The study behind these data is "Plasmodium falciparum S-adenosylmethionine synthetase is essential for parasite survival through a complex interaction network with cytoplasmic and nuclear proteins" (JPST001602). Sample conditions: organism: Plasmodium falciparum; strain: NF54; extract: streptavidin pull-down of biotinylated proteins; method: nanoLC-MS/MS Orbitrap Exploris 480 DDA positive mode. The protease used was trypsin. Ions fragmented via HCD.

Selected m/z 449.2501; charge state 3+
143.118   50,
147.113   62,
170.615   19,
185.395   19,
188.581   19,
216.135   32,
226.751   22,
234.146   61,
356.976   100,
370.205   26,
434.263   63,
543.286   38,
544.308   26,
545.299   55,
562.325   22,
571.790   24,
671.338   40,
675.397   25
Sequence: GLKDEQLQTVSK
Confidence: confident, 99%
Modifications: none; Elemental formula: C57H100N16O21; Monoisotopic mass: 1344.7249 Da; Precursor mass error: +2.7 ppm; Matched intensity: 67%; Cleavages seen: 6 of 11; Neutral mass: 1344.728 Da; Order not fixed by the main ion series: G1-E5, T9-V10
Peak labels: a2 at 143.118; y1 at 147.113; y2-H2O at 216.135; y2 at 234.146; y4 at 434.263; b5 at 543.286; y5-H2O at 544.308; y5-NH3 at 545.299; y5 at 562.325; b6 at 671.338; y6 at 675.397